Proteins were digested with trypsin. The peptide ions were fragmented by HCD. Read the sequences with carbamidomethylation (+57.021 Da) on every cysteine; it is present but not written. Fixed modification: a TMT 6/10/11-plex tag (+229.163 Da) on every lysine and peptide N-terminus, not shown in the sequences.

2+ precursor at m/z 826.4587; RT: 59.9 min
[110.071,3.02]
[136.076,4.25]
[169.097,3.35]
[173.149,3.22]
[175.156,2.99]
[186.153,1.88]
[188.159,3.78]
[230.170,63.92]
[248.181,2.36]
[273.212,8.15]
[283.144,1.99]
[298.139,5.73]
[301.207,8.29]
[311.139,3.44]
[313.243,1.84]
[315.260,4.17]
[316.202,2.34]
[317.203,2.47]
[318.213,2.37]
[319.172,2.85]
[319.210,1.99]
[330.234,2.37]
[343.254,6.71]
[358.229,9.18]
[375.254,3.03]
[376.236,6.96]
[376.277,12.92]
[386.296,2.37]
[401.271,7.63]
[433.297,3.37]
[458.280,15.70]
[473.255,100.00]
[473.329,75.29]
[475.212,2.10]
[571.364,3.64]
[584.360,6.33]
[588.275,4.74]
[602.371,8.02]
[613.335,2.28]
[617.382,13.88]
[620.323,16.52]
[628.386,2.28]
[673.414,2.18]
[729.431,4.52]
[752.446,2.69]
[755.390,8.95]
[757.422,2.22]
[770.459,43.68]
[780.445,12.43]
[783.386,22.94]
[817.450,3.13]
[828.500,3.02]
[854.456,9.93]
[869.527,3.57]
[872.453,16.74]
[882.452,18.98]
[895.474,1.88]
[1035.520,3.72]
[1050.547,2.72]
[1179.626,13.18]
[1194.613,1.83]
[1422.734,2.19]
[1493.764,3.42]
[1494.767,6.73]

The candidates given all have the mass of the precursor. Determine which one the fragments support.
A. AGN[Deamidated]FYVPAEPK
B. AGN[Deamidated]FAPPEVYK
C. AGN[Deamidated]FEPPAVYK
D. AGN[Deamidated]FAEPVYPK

A; AGN[Deamidated]FYVPAEPK. Matched b and y ions stand at 13 for A, 5 for B, 5 for C and 6 for D.

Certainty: 0.99
Peaks accounted for:
376.277,y1
473.329,y2
602.371,y3
673.414,y4
770.459,y5
869.527,y6
301.207,b1
358.229,b2
473.255,b3
620.323,b4
783.386,b5
882.452,b6
1050.547,b8
584.360,y3-H2O
752.446,y5-H2O
273.212,a1
330.234,a2
755.390,a5
854.456,a6
817.450,precursor-H2O^2+
169.097,int. PA
283.144,int. FY-CO
298.139,int. PAE
311.139,int. FY
136.076,imm(Y)
230.170,intact tag